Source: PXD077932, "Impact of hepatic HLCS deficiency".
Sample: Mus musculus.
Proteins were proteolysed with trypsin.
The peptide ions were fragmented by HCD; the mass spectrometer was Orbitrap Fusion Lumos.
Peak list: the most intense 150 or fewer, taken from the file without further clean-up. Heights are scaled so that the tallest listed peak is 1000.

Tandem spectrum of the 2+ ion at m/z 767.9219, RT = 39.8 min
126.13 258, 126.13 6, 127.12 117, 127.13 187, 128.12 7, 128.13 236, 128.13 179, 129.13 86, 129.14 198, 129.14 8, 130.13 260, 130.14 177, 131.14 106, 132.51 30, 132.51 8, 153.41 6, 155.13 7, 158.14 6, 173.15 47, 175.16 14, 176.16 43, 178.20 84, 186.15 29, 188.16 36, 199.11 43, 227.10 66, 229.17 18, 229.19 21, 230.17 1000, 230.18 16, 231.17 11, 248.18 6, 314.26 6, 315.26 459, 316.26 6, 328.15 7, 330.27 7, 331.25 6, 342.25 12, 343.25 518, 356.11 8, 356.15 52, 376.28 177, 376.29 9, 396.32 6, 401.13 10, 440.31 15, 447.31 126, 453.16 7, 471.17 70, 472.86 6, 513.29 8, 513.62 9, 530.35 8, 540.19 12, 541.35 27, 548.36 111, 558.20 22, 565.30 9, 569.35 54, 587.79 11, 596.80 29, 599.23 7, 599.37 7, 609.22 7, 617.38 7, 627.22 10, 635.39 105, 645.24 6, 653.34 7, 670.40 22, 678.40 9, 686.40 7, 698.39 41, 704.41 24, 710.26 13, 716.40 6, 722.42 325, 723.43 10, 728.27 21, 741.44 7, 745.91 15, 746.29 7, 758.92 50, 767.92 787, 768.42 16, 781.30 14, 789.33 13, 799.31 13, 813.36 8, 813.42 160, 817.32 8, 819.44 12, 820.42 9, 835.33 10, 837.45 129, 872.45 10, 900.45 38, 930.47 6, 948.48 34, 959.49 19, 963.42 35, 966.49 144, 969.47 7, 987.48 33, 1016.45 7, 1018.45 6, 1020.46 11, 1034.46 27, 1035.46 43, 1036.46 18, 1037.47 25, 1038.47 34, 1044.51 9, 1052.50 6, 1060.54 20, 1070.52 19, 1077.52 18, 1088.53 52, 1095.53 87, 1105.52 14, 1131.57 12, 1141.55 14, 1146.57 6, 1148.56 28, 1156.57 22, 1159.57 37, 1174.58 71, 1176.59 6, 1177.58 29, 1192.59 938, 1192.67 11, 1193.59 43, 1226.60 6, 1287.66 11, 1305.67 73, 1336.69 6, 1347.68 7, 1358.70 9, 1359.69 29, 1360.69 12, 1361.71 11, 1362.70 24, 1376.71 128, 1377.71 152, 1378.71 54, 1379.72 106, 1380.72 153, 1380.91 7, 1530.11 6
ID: [+229.1629]-LPEEDSSTAK[+229.1629] (prob. 99%)
Share of listed intensity explained: 81%
Cleavages seen: 9 of 9
Protein: Molybdenum cofactor biosynthesis protein 1 (Mocs1, Q5RKZ7)
Residues: 281-290
Protein's organism: Mus musculus
Order not fixed by the main ion series: none
Peak labels: 126.13 reporter ion | 126.13 reporter ion | 127.12 reporter ion | 127.13 reporter ion | 128.12 reporter ion | 128.13 reporter ion | 128.13 reporter ion | 129.13 reporter ion | 129.14 reporter ion | 129.14 reporter ion | 130.13 reporter ion | 130.14 reporter ion | 131.14 reporter ion | 199.11 internal PE-CO | 227.10 internal PE | 230.17 whole tag | 231.17 whole tag+i | 315.26 a1 | 316.26 a1+i | 343.25 b1 | 356.15 internal PEE | 376.28 y1 | 440.31 b2 | 447.31 y2 | 471.17 internal PEED | 530.35 y3-H2O | 541.35 a3 | 548.36 y3 | 558.20 internal PEEDS | 569.35 b3 | 587.79 y9-H2O²⁺ | 596.80 y9²⁺ | 617.38 y4-H2O | 635.39 y4 | 645.24 internal PEEDSS | 670.40 a4 | 698.39 b4 | 704.41 y5-H2O | 722.42 y5 | 723.43 y5+i | 758.92 precursor-H2O²⁺ | 767.92 precursor²⁺ | 768.42 precursor²⁺+i | 813.42 b5 | 819.44 y6-H2O | 820.42 y6-NH3 | 837.45 y6 | 872.45 a6 | 900.45 b6 | 948.48 y7-H2O | 959.49 a7 | 966.49 y7 | 969.47 b7-H2O | 987.48 b7 | 1060.54 a8 | 1070.52 b8-H2O | 1077.52 y8-H2O | 1088.53 b8 | 1095.53 y8 | 1131.57 a9 | 1141.55 b9-H2O | 1159.57 b9 | 1174.58 y9-H2O | 1192.59 y9 | 1193.59 y9+i